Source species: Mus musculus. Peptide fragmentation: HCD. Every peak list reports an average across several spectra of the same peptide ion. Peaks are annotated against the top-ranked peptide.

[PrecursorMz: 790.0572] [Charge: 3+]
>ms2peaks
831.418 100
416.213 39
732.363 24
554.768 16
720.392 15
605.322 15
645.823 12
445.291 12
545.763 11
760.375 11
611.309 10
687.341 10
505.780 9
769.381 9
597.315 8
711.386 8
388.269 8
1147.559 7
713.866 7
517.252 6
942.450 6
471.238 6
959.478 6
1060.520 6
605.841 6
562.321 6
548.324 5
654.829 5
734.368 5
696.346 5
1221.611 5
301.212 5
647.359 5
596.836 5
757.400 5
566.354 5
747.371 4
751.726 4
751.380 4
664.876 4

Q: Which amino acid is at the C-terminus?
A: Residue: lysine (K).

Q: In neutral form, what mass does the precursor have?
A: 2367.150 Da, obtained as 3 × (m/z − 1.00728).

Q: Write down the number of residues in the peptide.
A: 19 residues long.

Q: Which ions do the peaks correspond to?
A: [(388.269, "y(2)"), (445.291, "y(3)"), (605.322, "y(4)"), (734.368, "y(5)"), (831.418, "y(6)"), (416.213, "y(6)(2+)"), (959.478, "y(7)"), (1060.520, "y(8)"), (1147.559, "y(9)"), (301.212, "b(1)"), (554.768, "b(9)(2+)"), (1221.611, "b(10)"), (611.309, "b(10)(2+)"), (654.829, "b(11)(2+)"), (769.381, "b(13)(2+)"), (942.450, "y(7)-NH3"), (471.238, "y(7)-H2O(2+)"), (566.354, "b(4)-H3PO4"), (747.371, "b(5)-H2O"), (517.252, "b(8)-H2O(2+)"), (505.780, "b(9)-H3PO4(2+)"), (545.763, "b(9)-H2O(2+)"), (562.321, "b(10)-H3PO4(2+)"), (605.841, "b(11)-H3PO4(2+)"), (645.823, "b(11)-H2O(2+)"), (696.346, "b(12)-H2O(2+)"), (720.392, "b(13)-H3PO4(2+)"), (760.375, "b(13)-H2O(2+)"), (757.400, "precursor-H3PO4(3+)")]

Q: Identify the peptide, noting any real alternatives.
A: (itraq4)-RPS(ph)VTQGTGLSTQPEC(cam)GPK(itraq4)
Confidence: 0.95

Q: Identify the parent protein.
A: Non-lysosomal glucosylceramidase (Gba2, Q69ZF3), residues 891 to 909.